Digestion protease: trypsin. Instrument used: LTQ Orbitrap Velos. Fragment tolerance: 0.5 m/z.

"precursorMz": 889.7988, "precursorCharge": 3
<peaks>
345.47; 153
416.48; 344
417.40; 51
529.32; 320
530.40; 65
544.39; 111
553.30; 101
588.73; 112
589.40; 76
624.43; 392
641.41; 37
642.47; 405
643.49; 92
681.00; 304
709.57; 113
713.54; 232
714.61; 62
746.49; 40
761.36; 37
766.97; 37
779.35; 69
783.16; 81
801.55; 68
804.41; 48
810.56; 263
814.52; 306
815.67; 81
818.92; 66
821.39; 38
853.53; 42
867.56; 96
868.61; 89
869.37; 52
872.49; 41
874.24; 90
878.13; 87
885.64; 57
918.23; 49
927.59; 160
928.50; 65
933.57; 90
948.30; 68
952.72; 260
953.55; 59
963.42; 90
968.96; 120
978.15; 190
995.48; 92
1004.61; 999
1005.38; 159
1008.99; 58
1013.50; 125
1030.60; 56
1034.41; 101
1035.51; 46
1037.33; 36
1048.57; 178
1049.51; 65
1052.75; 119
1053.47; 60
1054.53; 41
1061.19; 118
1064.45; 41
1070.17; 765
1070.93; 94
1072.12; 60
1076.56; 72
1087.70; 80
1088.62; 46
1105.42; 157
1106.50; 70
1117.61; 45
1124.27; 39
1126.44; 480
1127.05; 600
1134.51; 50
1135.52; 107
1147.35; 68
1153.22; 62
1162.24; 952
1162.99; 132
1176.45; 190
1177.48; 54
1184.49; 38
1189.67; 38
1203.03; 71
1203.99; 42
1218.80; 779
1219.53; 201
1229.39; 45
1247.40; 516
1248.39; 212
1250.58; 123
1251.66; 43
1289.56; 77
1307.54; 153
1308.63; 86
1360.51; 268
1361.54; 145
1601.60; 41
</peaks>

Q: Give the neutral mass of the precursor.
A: Taking the proton mass 1.00728 off the m/z and then multiplying by 3 gives 2666.375 Da.

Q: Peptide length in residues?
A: 26 amino acid residues.

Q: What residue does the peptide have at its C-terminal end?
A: Arginine, R.

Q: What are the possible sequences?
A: IPSELTYETAAALGDSYATALIALGR
Conf.: firm
Next best: none in contention

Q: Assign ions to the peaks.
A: y4 (416.48) | y4 M+1 (417.40) | y5 (529.32) | y5 M+1 (530.40) | b10(2+) (553.30) | y6-H2O or b12(2+) (624.43) | b6 (641.41) | y6 (642.47) | y6 M+1 (643.49) | b13(2+) (681.00) | b14(2+) (709.57) | y7 (713.54) | y7 M+1 (714.61) | y15(2+) (746.49) | b15(2+) (766.97) | b7 (804.41) | b16(2+) (810.56) | y8 (814.52) | y8 M+1 (815.67) | y9-H2O (867.56) | y9 (885.64) | b18(2+) (927.59) | b8 (933.57) | b19-H2O(2+) (968.96) | b19(2+) (978.15) | b20-H2O(2+) (1004.61) | b20(2+) (1013.50) | y10-H2O (1030.60) | b9 (1034.41) | b9 M+1 (1035.51) | y10 (1048.57) | y10 M+1 (1049.51) | b21-H2O(2+) (1061.19) | y21(2+) (1064.45) | b21(2+) (1070.17) | b10 (1105.42) | b10 M+1 (1106.50) | b22(2+) (1127.05) | y11 (1135.52) | b23(2+) (1162.24) | b11 (1176.45) | b11 M+1 (1177.48) | b24(2+) (1218.80) | a12 (1219.53) | b25(2+) or b12 (1247.40) | y12 (1250.58) | y12 M+1 (1251.66) | y13 (1307.54) | y13 M+1 (1308.63) | b13 (1360.51) | b13 M+1 (1361.54)